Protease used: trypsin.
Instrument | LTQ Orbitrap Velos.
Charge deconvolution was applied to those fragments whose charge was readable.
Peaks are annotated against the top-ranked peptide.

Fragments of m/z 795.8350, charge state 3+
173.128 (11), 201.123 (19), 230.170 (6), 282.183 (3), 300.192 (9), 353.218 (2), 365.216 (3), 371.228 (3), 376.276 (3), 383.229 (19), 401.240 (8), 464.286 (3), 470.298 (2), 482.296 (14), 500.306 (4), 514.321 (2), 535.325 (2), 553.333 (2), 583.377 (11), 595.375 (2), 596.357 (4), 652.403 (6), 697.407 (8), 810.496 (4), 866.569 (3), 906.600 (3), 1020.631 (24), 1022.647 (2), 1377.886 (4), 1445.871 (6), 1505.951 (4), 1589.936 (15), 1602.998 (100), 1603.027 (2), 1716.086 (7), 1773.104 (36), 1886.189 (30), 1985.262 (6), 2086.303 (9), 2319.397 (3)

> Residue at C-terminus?
Lysine [K].

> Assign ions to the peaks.
mz,ion
376.276,y1 +K(+229.16)
596.357,y3 +GY
697.407,y4 +T
810.496,y5 +I
1020.631,y7 +PI
1377.886,y8 +K(+229.16)
1505.951,y9 +Q
1602.998,y10 +P
1716.086,y11 +I
1773.104,y12 +G
1886.189,y13 +L
1985.262,y14 +V
2086.303,y15 +T
201.123,b2 +SL
300.192,b3 +V
401.240,b4 +T
500.306,b5 +V
282.183,b3-18
383.229,b4-18
482.296,b5-18
595.375,b6-18
652.403,b7-18
173.128,a2
371.228,internal TVLG
583.377,internal PQK(+229.16)
906.600,internal PQK(+229.16)PII
230.170,cleaved tag

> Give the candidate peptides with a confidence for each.
SLVTVLGIPQK(+229.16)PIITGYK(+229.16) - 0.99